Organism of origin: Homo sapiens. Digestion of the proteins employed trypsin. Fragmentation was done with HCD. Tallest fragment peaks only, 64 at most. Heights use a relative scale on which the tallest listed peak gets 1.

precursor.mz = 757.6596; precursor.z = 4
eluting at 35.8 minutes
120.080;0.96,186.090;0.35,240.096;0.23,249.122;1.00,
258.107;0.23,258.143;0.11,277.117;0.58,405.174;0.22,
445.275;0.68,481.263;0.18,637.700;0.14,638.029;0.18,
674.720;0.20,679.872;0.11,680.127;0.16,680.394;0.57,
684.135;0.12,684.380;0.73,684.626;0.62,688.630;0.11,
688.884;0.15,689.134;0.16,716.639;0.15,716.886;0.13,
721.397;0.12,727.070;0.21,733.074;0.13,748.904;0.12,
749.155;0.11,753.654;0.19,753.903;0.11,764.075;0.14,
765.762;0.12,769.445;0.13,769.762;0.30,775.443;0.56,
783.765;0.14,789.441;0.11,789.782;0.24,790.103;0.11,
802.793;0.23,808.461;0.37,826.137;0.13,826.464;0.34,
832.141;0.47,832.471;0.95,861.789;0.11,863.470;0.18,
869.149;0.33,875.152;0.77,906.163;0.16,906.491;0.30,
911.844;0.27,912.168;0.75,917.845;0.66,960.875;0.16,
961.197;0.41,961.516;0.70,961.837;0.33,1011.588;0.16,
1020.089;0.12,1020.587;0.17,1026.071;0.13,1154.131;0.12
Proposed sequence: FEQEAVAVDSNLRVRELQRKVDGIQK, 90%
Precursor mass error: -5.6 ppm; Bonds covered: 7 of 25; Protein's organism: Homo sapiens; Residues the ladder does not order: F1-E2, A7-D9, S10-D22, G23-K26
Annotated peaks:
mz,ion
445.275,y_4
1020.089,y_17++
680.394,y_17+++
775.443,y_20+++
808.461,y_21+++
832.141,y_22+++
875.152,y_23+++
917.845,y_24+++
688.630,y_24++++
277.117,b_2
405.174,b_3
861.789,b_22+++
258.143,y_2-NH3
769.445,y_7-H2O
1011.588,y_17-NH3++
1154.131,y_20-NH3++
249.122,a_2
240.096,internal-EQ-H2O
258.107,internal-EQ
120.080,F immonium
688.884,y_24++++ iso1
689.134,y_24++++ iso2
832.471,y_22+++ iso1
1020.587,y_17++ iso1